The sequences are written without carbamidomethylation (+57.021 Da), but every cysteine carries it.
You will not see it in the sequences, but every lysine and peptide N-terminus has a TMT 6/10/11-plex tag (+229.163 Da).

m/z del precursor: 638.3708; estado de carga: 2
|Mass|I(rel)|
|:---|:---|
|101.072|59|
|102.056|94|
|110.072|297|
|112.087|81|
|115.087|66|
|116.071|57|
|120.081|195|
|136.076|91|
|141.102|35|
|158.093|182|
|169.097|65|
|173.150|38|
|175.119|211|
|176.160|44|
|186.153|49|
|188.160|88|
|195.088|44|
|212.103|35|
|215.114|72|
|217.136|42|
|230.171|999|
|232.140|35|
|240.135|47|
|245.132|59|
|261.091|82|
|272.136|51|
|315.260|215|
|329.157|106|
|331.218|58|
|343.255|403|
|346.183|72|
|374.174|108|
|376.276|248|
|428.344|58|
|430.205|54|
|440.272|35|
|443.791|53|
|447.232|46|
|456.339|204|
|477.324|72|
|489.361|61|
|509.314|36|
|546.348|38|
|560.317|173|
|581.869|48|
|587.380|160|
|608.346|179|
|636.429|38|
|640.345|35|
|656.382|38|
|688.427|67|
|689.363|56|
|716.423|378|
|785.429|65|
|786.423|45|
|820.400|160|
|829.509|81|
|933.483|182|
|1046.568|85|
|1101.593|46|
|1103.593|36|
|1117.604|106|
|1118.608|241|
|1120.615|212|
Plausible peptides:
  LIMELTGGGR: 99%
Formula: C52[13C]4H99N14[15N]O16S
Mass error: +4.0 ppm
Backbone bonds with an ion: 8 of 9
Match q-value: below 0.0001
Protein: Myozenin-1 (Myoz1, Q9JK37)
Position in protein: 18-27
Taxon: Mus musculus
Measured neutral mass: 1274.727 Da
Order not fixed by the main ion series: none
Peak annotations: 102.056 = immonium E | 112.087 = immonium R-NH3 | 158.093 = y1-NH3 | 175.119 = y1 | 215.114 = y2-NH3 | 230.171 = whole tag | 232.140 = y2 | 272.136 = y3-NH3 | 315.260 = a1 | 329.157 = y4-NH3 | 343.255 = b1 | 346.183 = y4 | 374.174 = internal IME | 428.344 = a2 | 430.205 = y5-NH3 | 447.232 = y5 | 456.339 = b2 | 560.317 = y6 | 587.380 = b3 | 688.427 = a4 | 689.363 = y7 | 716.423 = b4 | 820.400 = y8 | 829.509 = b5 | 933.483 = y9

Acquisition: Source organism: Mus musculus. The sample: material: skeletal muscle. Enzyme: trypsin. MS instrument: Q Exactive HF.